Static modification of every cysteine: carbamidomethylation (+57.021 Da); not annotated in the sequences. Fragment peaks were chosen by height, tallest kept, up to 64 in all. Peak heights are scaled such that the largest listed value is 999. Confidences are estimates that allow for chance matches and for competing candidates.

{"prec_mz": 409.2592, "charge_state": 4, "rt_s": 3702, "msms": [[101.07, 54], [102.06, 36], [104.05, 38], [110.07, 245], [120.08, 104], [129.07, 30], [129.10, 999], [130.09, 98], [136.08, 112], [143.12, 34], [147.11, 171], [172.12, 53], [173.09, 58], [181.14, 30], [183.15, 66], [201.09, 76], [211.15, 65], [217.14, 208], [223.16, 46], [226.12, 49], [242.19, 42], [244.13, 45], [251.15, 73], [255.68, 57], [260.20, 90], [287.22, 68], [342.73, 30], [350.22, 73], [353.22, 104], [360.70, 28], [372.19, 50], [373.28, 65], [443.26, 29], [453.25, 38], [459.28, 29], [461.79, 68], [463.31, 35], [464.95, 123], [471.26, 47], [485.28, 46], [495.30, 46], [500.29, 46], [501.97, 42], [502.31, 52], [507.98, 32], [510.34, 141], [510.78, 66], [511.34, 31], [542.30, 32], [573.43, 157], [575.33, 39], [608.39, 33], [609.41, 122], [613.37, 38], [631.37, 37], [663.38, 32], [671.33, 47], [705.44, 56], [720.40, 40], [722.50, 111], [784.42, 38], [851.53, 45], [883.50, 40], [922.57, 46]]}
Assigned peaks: {"147.11": "y1", "260.20": "y2", "373.28": "y3", "510.34": "y4", "255.68": "y4(2+)", "609.41": "y5", "722.50": "y6", "851.53": "y7", "922.57": "y8", "461.79": "y8(2+)", "464.95": "y13(3+)", "242.19": "b2", "485.28": "b5", "613.37": "b6", "631.37": "b12(2+)", "129.10": "y1-18", "130.09": "y1-17", "353.22": "b4-17", "350.22": "internal-LVH", "372.19": "internal-KGAD", "463.31": "internal-LVHI", "102.06": "E immonium", "110.07": "H immonium"}
Best candidate: LKGADKVAELVHILK (99%)
Modified residues: none
Elemental formula: C75H132N20O20
Calculated mass: 1632.9927 Da
Error: +9.2 ppm
Intensity explained: 56%
Bonds covered: 11 of 14
Organism: Homo sapiens
Neutral mass: 1633.008 Da

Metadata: The analysed material came from Homo sapiens. Proteins were cut into peptides with trypsin. Fragmented using HCD.